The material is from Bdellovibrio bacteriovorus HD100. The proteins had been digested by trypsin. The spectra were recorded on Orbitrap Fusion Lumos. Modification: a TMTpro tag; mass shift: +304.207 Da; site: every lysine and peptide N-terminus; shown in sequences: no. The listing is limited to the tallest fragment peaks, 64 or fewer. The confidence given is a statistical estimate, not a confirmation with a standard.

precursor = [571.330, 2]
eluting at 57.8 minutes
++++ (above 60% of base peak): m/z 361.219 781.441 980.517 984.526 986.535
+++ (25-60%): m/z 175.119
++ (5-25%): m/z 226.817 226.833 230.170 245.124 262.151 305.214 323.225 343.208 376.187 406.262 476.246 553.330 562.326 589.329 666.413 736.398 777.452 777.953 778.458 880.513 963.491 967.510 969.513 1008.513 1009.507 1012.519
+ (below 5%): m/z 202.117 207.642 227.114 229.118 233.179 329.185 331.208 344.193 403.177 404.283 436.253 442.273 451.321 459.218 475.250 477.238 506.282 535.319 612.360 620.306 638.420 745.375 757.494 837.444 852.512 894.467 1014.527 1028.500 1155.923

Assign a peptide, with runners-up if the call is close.
TFIDVSR - 99%

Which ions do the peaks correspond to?
y1 175.119; internal-ID 229.118; y2-NH3 245.124; y2 262.151; tag ion 305.214; y3-H2O 343.208; y3-NH3 344.193; y3 361.219; internal-FID 376.187; b1 406.262; y4-NH3 459.218; y4 476.246; b2-H2O 535.319; b2 553.330; precursor-H2O(2+) 562.326; y5 589.329; a3 638.420; b3 666.413; y6 736.398; b4 781.441; a5 852.512; b5 880.513

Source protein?
Glutathione-regulated K+ efflux antiporter (Bd0658, Q6MQ29), residues 615 to 621.

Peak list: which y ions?
y1, y2, y3, y4, y5 and y6.

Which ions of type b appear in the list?
b1, b2, b3, b4 and b5.